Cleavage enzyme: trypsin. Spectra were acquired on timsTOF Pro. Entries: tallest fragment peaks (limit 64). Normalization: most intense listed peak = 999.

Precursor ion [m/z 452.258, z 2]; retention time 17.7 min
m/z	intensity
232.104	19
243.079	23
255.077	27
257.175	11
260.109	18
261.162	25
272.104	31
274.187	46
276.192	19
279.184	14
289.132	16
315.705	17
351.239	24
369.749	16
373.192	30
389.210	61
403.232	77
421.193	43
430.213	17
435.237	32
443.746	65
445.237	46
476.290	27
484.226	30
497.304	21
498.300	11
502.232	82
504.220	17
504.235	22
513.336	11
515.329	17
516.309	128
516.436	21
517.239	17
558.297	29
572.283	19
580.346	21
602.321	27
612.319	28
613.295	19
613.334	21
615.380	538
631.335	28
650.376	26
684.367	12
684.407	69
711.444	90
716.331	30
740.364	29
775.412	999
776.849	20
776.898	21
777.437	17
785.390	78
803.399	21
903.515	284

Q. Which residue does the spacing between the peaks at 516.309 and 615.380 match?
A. Gap 99.071: valine (V), residue mass 99.068.

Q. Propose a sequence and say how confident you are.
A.
1. KC(cam)VLEVR (confidence 99%)

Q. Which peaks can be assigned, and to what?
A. b2-NH3 at 272.10; y2 at 274.19; b2 at 289.13; int C(cam)VL at 373.19; y3 at 403.23; parent-NH3++ at 443.75; y4-H2O at 498.30; int C(cam)VLE at 502.23; y4 at 516.31; b5-H2O at 612.32; b5-NH3 at 613.30; y5 at 615.38; y6 at 775.41

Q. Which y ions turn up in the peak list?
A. y2, y3, y4, y5 and y6.

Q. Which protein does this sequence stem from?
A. Ribosomal subunit interface protein (SAMN05444388_101605, A0A1M5GXE8), residues 57 to 63; number of other genes with the same peptide: 1.